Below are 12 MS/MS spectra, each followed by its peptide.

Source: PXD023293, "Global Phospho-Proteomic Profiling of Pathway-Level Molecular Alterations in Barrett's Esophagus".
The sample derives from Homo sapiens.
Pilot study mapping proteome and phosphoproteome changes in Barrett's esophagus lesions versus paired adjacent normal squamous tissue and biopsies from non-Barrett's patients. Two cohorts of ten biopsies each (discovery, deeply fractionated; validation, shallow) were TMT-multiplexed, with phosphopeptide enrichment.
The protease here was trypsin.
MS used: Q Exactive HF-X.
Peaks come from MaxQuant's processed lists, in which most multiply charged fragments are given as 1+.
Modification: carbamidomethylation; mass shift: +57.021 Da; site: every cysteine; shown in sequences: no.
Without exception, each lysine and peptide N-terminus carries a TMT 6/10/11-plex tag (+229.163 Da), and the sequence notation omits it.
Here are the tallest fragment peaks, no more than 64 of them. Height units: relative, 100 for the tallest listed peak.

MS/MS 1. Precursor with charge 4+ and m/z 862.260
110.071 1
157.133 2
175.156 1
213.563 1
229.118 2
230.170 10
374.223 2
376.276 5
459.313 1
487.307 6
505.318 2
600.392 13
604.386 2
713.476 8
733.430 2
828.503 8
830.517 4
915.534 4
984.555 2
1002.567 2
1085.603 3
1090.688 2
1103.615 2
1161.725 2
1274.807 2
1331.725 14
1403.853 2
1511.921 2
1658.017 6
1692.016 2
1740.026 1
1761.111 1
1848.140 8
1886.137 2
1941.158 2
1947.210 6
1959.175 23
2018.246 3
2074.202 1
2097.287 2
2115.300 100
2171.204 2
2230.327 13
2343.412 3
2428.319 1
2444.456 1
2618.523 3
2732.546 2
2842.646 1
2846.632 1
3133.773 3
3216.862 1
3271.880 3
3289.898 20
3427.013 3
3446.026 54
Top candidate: GSLLIDSSTIDPAVSKELAKEVEK
Match confidence: confident, 99%
Calculated monoisotopic mass: 3445.0102 Da
Bond coverage: 22 of 23
Order not shown by the fragments: G1-S2
Peaks accounted for: 229.118 ID internal, 230.170 cleaved tag, 374.223 b2, 376.276 y1, 459.313 a3, 487.307 b3, 505.318 y2, 600.392 b4, 604.386 y3, 713.476 b5, 733.430 y4, 828.503 b6, 915.534 b7, 984.555 b8-18, 1002.567 b8, 1085.603 b9-18, 1090.688 y5, 1103.615 b9, 1161.725 y6, 1274.807 y7, 1331.725 b11, 1403.853 y8, 1761.111 y9, 1848.140 y10, 1947.210 y11, 2018.246 y12, 2097.287 y13-18, 2115.300 y13, 2230.327 y14, 2343.412 y15, 2444.456 y16, 2618.523 y18, 2842.646 b21, 2846.632 y20, 3446.026 prec

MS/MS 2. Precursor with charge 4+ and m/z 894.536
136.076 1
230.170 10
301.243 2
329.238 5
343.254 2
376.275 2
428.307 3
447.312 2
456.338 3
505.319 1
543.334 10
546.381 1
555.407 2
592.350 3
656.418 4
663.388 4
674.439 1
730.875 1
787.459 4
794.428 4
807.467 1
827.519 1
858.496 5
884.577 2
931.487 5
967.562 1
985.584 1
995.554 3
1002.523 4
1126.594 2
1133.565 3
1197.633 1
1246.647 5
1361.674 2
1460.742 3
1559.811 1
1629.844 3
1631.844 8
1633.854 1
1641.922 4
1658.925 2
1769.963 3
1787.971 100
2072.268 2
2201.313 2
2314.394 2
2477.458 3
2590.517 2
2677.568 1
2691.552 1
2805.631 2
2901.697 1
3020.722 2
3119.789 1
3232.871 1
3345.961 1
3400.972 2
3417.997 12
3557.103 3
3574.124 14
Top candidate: LLVSQGASIYIENKEEKTPLQVAK
Match confidence: probable, 90%
Calculated monoisotopic mass: 3574.1157 Da
Bond coverage: 17 of 23
Order not shown by the fragments: S4-Q5, N13-K17, P19-L20
Peaks accounted for: 136.076 imm(Y), 230.170 cleaved tag, 343.254 b1, 376.275 y1, 447.312 y2, 456.338 b2, 546.381 y3, 555.407 b3, 674.439 y4, 827.519 b6, 884.577 y6, 985.584 b8, 2072.268 y12, 2201.313 y13, 2314.394 y14, 2477.458 y15, 2590.517 b17, 2677.568 y17, 2691.552 b18, 2805.631 y19, 2901.697 b20, 3020.722 y21, 3119.789 y22, 3232.871 y23

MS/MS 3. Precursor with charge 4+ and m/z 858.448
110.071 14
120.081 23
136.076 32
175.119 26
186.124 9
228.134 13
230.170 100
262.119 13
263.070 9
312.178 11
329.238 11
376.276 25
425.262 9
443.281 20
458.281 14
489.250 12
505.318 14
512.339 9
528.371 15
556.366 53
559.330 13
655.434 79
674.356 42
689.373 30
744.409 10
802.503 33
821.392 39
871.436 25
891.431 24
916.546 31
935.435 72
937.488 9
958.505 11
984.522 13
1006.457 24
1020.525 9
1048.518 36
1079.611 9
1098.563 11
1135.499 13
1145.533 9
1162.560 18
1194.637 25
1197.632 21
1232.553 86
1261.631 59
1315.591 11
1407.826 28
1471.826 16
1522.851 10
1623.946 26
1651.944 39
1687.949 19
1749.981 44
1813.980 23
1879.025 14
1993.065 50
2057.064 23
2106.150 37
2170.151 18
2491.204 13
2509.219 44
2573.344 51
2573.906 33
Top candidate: EVTDM(ox)NLNVINEGGIDKLGEYM(ox)EK
Match confidence: probable, 95%
Calculated monoisotopic mass: 3429.7616 Da
Bond coverage: 13 of 23
Order not shown by the fragments: E1-V2, N11-E12, G13-D16, K17-M22
Peaks accounted for: 136.076 imm(Y), 228.134 GGI internal, 230.170 cleaved tag, 376.276 y1, 458.281 b2, 505.318 y2, 528.371 KLG internal, 559.330 b3, 674.356 b4, 821.392 b5, 871.436 b6-64, 935.435 b6, 937.488 y6-64, 984.522 b7-64, 1020.525 y14-17^2, 1048.518 b7, 1098.563 b8-64, 1145.533 b8-17, 1162.560 b8, 1197.632 b9-64, 1261.631 b9, 1407.826 y8-64, 1471.826 y8, 1522.851 y9-64, 1749.981 y12-64, 1813.980 y12, 1879.025 y13-64, 1993.065 y14-64, 2057.064 y14, 2106.150 y15-64, 2170.151 y15

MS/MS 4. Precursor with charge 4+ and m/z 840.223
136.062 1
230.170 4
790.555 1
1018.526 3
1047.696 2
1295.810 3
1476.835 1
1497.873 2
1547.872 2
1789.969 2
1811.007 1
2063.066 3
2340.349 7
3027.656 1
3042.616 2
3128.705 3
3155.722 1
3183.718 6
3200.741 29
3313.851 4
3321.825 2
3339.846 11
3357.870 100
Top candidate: TTQETIDKTANQASDTFSGIGKK
Match confidence: probable, 90%
Calculated monoisotopic mass: 3356.8599 Da
Bond coverage: 9 of 22
Order not shown by the fragments: T2-D7, K8-T9, N11-Q12, S14-D15, T16-F17, S18-I20, G21-K23
Peaks accounted for: 230.170 cleaved tag, 790.555 y3, 1018.526 b7, 1047.696 y6, 1295.810 y8, 1476.835 b9, 1497.873 y10, 1547.872 b10, 1789.969 b12, 1811.007 y13, 2063.066 b15, 2340.349 y16, 3027.656 y22, 3357.870 prec

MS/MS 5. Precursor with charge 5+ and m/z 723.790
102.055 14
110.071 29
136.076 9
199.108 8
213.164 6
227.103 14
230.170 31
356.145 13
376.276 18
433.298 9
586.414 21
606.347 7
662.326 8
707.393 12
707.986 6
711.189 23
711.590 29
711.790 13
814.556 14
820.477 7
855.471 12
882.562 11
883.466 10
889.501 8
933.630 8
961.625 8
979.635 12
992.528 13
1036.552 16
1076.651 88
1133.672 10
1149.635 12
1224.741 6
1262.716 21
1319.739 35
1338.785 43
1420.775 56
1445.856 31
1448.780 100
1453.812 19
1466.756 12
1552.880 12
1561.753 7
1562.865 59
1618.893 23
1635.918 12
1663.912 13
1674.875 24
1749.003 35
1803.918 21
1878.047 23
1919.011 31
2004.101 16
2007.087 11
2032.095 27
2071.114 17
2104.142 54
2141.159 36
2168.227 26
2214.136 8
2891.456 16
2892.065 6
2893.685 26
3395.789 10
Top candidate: KLNFNGEGEPEELM(ox)VDNWRPAQPLK
Match confidence: probable, 90%
Calculated monoisotopic mass: 3613.9171 Da
Bond coverage: 9 of 24
Order not shown by the fragments: K1-N3, N5-M14, W18-R19, P20-Q22, P23-L24
Peaks accounted for: 102.055 imm(E), 230.170 cleaved tag, 376.276 y1, 586.414 y3, 814.556 b3, 882.562 y6, 933.630 a4, 961.625 b4, 1224.741 y8, 1338.785 y9, 1453.812 y10, 1552.880 y11, 1635.918 y12-64, 1749.003 y13-64, 1878.047 y14-64, 2007.087 y15-64, 2104.142 y16-64

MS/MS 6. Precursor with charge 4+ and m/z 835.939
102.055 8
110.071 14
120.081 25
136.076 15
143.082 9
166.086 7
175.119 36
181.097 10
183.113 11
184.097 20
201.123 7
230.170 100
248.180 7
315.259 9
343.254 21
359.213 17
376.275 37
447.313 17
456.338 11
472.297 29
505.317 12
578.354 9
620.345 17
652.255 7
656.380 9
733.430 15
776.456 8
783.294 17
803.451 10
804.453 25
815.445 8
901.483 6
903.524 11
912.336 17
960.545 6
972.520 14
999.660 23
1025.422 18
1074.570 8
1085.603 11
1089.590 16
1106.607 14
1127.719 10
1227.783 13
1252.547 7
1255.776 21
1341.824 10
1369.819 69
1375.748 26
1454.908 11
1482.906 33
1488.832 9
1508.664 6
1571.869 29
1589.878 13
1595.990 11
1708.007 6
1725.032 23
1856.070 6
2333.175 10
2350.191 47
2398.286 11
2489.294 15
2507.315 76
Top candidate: KQEDSVTELTVEDSGESLEDLMAK
Match confidence: probable, 90%
Calculated monoisotopic mass: 3339.7212 Da
Bond coverage: 6 of 23
Order not shown by the fragments: K1-E8, V11-L21
Peaks accounted for: 102.055 imm(E), 230.170 cleaved tag, 376.275 y1, 447.313 y2, 578.354 y3, 1375.748 b8, 1488.832 b9, 1571.869 b10-18, 1589.878 b10

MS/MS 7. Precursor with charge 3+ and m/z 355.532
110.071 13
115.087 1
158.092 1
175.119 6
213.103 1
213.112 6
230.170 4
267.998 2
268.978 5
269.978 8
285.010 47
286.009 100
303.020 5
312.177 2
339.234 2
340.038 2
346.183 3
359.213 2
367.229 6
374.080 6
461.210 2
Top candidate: EVSAHHR
Match confidence: probable, 90%
Calculated monoisotopic mass: 1063.5726 Da
Bond coverage: 3 of 6
Order not shown by the fragments: V2-H5
Peaks accounted for: 110.071 imm(H), 158.092 y1-17, 175.119 y1, 230.170 cleaved tag, 312.177 y2, 359.213 b1

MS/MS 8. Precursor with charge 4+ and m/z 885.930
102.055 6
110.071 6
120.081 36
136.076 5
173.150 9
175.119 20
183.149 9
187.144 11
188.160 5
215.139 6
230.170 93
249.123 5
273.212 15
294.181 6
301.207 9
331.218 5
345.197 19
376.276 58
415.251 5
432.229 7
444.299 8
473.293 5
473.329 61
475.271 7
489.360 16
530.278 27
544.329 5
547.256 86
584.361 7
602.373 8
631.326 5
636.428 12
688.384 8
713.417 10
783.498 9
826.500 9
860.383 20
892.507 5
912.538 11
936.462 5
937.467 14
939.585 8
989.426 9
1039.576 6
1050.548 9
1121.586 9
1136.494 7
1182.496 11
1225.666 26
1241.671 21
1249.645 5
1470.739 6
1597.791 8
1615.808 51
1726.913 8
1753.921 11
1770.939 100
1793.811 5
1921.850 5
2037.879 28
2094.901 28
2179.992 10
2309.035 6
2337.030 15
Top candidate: GSVAGSVGCCSERQEEDGLEFLDNLEPK
Match confidence: probable, 90%
Calculated monoisotopic mass: 3539.6914 Da
Bond coverage: 11 of 27
Order not shown by the fragments: G1-V3, G5-S6, V7-E15, E16-D17, L19-E20, F21-D23, N24-L25
Peaks accounted for: 102.055 imm(E), 120.081 imm(F), 230.170 cleaved tag, 376.276 y1, 415.251 y5^2, 473.293 b3, 473.329 y2, 544.329 b4, 584.361 y3-18, 602.373 y3, 688.384 b6, 1793.811 b15, 2037.879 b17, 2094.901 b18, 2309.035 a20, 2337.030 b20

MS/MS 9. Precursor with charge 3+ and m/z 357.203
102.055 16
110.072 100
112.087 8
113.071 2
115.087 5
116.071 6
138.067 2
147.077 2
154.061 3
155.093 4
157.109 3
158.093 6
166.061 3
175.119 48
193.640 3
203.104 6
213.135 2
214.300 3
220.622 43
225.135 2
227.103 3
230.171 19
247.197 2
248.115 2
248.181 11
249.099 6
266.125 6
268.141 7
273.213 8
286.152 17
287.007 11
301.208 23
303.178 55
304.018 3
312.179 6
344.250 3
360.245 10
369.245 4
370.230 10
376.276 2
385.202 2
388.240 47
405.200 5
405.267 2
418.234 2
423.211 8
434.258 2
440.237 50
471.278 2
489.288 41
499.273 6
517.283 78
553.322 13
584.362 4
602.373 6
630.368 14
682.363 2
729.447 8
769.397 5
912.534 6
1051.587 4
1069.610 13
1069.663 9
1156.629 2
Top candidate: ASELHQR
Match confidence: confident, 99%
Calculated monoisotopic mass: 1068.5879 Da
Bond coverage: 6 of 6
Order not shown by the fragments: none
Peaks accounted for: 102.055 imm(E), 110.072 imm(H), 112.087 imm(R-17), 157.109 y1-18, 158.093 y1-17, 175.119 y1, 220.622 y3^2, 230.171 cleaved tag, 266.125 HQ internal, 273.213 a1, 286.152 y2-17, 301.208 b1, 303.178 y2, 360.245 a2, 370.230 b2-18, 385.202 y6^2, 388.240 b2, 423.211 y3-17, 440.237 y3, 489.288 a3, 499.273 b3-18, 517.283 b3, 553.322 y4, 602.373 a4, 630.368 b4, 682.363 y5, 769.397 y6

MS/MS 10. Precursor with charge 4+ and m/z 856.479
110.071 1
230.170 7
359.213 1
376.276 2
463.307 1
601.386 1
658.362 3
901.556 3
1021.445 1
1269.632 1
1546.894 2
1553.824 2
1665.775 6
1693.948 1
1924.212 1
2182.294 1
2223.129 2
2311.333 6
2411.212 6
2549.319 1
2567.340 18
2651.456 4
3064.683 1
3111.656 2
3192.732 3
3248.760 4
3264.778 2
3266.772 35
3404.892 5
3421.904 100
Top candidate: EGLELPEDEEEKKKMEESK
Match confidence: probable, 90%
Calculated monoisotopic mass: 3421.8876 Da
Bond coverage: 7 of 18
Order not shown by the fragments: G2-E4, L5-D8, K12-E17
Peaks accounted for: 230.170 cleaved tag, 359.213 b1, 376.276 y1, 463.307 y2, 658.362 b4, 1924.212 y8, 2182.294 y10, 2311.333 y11, 3064.683 y18

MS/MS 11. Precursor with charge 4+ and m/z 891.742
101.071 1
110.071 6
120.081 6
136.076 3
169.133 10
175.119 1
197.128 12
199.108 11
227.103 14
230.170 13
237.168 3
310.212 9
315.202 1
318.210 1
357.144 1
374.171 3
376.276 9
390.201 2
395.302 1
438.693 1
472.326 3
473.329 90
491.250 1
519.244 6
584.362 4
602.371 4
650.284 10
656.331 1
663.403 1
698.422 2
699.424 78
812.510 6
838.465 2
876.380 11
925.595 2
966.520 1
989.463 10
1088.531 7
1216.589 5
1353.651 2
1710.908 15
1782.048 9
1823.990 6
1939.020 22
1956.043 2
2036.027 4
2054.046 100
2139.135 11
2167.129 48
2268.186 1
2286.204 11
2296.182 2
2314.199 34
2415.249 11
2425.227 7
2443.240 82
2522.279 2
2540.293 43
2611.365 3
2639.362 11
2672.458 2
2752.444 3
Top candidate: CEMPELVQHKLDDIFEPVLIPEPK
Match confidence: confident, 99%
Calculated monoisotopic mass: 3562.9388 Da
Bond coverage: 22 of 23
Order not shown by the fragments: P4-E5
Peaks accounted for: 101.071 imm(Q), 110.071 imm(H), 120.081 imm(F), 169.133 PV-28 internal, 197.128 PV internal, 199.108 PE-28 internal, 227.103 PE internal, 230.170 cleaved tag, 237.168 y2^2, 310.212 PVL internal, 374.171 FEP internal, 376.276 y1, 390.201 b1, 473.329 y2, 491.250 a2, 519.244 b2, 584.362 y3-18, 602.371 y3, 650.284 b3, 699.424 y4, 812.510 y5, 876.380 b5, 925.595 y6, 989.463 b6, 1088.531 b7, 1216.589 b8, 1353.651 b9, 1710.908 b10, 1823.990 b11, 1939.020 b12, 2036.027 b13-18, 2054.046 b13, 2139.135 a14, 2167.129 b14, 2286.204 a15, 2296.182 b15-18, 2314.199 b15, 2415.249 a16, 2425.227 b16-18, 2443.240 b16, 2522.279 b17-18, 2540.293 b17, 2611.365 a18, 2639.362 b18, 2752.444 b19

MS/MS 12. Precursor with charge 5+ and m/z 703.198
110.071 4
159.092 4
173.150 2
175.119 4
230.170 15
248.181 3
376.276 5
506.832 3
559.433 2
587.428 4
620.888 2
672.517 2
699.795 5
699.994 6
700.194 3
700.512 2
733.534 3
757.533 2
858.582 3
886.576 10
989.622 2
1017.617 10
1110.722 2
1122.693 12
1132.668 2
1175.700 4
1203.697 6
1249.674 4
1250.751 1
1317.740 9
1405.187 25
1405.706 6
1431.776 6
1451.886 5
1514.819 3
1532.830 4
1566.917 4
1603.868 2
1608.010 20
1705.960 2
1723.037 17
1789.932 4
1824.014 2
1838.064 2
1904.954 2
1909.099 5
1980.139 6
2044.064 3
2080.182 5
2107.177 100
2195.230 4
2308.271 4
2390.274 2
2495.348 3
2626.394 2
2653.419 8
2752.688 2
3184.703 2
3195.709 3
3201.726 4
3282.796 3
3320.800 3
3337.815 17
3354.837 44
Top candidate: KLGEMWNNTAADDKQPYEKK
Match confidence: confident, 99%
Calculated monoisotopic mass: 3510.9519 Da
Bond coverage: 17 of 19
Order not shown by the fragments: P16-E18
Peaks accounted for: 159.092 imm(W), 230.170 cleaved tag, 376.276 y1, 559.433 a1, 587.428 b1, 672.517 a2, 699.795 prec-17^5, 699.994 prec-17^5+i, 700.194 prec-17^5+2i, 700.512 b2, 733.534 y2, 757.533 b3, 858.582 a4, 886.576 b4, 989.622 a5, 1017.617 b5, 1122.693 y5, 1175.700 a6, 1203.697 b6, 1250.751 y6, 1317.740 b7, 1431.776 b8, 1514.819 b9-18, 1532.830 b9, 1603.868 b10, 1608.010 y7, 1723.037 y8, 1789.932 b12, 1838.064 y9, 1904.954 b13, 1909.099 y10, 1980.139 y11, 2195.230 y13, 2390.274 b15, 2495.348 y15, 2626.394 y16